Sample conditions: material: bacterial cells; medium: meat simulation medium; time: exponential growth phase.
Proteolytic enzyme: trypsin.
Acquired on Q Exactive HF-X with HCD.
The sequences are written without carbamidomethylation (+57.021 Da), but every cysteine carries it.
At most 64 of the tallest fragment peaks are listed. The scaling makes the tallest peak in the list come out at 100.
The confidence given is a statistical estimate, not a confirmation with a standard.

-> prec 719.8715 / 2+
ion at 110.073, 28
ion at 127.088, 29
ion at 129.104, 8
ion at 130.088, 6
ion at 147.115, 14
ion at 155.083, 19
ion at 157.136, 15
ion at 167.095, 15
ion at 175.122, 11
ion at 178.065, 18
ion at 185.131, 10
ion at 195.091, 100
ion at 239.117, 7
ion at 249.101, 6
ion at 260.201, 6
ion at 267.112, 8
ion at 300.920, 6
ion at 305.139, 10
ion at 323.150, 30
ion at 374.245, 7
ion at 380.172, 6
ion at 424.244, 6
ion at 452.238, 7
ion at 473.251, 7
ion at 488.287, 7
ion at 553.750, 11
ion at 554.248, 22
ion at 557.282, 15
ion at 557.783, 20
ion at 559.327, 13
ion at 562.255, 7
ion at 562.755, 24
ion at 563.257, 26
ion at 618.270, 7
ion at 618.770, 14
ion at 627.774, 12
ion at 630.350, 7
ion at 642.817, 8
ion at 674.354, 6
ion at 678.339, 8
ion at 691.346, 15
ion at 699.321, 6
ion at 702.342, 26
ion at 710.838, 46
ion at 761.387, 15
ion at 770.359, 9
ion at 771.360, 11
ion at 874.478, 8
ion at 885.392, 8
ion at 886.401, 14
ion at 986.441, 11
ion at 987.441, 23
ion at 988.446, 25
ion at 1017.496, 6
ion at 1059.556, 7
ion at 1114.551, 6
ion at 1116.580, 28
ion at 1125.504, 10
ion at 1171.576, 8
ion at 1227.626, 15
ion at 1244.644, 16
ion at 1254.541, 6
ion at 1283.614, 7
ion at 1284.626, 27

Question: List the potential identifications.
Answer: GHQGGQLSDANNIK
Certainty: 90%

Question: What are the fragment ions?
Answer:
  195.09 b2
  323.15 b3
  1116.58 y11
  110.07 immonium H
  1244.64 y12
  691.35 y13 2+
  167.10 a2
  1227.63 y12-NH3
  761.39 y7
  147.12 y1
  559.33 y5
  305.14 b3-H2O
  678.34 b7
  874.48 y8
  129.10 y1-H2O
  374.25 y3
  488.29 y4
  1059.56 y10
  130.09 y1-NH3
  380.17 b4
  260.20 y2
  674.35 y6